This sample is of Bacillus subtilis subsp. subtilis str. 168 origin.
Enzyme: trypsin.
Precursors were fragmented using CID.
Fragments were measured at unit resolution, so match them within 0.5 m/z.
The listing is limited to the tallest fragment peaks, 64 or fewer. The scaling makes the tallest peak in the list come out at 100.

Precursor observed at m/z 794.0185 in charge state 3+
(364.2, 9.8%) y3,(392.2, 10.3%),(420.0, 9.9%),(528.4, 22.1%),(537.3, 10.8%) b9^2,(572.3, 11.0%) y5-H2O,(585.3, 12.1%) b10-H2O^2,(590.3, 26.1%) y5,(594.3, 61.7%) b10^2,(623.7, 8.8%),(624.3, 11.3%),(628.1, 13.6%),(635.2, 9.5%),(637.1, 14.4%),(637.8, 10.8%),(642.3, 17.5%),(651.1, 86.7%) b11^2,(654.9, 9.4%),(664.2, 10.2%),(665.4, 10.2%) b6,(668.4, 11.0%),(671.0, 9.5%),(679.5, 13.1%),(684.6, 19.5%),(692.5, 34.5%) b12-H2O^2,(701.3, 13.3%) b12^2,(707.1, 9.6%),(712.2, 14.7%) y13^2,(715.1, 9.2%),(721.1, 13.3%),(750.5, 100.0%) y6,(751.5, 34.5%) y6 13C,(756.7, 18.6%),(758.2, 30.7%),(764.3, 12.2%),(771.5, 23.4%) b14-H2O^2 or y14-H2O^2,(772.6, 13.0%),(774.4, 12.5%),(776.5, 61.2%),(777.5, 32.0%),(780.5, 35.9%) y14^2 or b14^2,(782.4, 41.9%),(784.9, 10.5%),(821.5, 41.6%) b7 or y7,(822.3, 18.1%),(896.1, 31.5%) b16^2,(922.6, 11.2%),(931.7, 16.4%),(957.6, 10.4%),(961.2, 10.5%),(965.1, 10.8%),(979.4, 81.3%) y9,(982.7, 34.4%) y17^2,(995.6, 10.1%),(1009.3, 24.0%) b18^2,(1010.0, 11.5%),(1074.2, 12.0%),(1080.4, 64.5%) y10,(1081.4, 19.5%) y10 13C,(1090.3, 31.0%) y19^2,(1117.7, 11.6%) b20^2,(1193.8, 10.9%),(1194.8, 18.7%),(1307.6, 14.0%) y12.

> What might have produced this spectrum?
NSSQTFRHDNITGTAC(+57.02)PEC(+57.02)GK (99%)

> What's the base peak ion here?
m/z: 750.5 | Ion: y6 | Description: the last 6 residues (CPECGK), charge 1+

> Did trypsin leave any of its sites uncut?
Count: 1. Location: after R7.